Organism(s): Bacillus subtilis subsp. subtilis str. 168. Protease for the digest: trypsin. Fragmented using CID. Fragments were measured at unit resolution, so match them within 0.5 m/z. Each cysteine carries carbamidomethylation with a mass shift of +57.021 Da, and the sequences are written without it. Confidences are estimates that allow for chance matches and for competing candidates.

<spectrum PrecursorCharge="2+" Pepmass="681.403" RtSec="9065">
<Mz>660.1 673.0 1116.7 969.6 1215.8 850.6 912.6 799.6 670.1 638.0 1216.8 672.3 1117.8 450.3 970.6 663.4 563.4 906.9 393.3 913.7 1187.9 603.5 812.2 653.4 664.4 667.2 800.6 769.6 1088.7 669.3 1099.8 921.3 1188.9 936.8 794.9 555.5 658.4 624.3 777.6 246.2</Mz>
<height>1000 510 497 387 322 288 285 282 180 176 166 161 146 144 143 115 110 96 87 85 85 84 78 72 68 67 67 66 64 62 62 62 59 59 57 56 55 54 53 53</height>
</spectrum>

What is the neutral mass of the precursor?
Neutral mass = 2 × (m/z − 1.00728) = 1360.791 Da.

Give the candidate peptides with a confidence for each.
[+43.0058]-IIREMLLGFVK - fairly high

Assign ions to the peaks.
- 246.2: y2
- 393.3: y3
- 450.3: y4
- 563.4: y5
- 603.5: y10++
- 555.5: b4
- 799.6: b6
- 912.6: b7
- 969.6: b8
- 1116.7: b9
- 1215.8: b10
- 669.3: b5-NH3
- 1099.8: b9-NH3
- 1088.7: a9
- 1187.9: y10-H2O or a10
- 672.3: precursor-H2O++
- 800.6: b6 13C
- 913.7: b7 13C
- 970.6: b8 13C
- 1117.8: b9 13C
- 1216.8: b10 13C

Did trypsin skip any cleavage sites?
Number missed: 1, directly after R3.

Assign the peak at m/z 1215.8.
You are looking at b10 at m/z 1215.8, which corresponds to the first 10 residues (IIREMLLGFV), charge 1+.

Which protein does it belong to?
Agmatinase (speB, P70999), residues 280 to 290.

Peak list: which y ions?
y2, y3, y4, y5 and y10.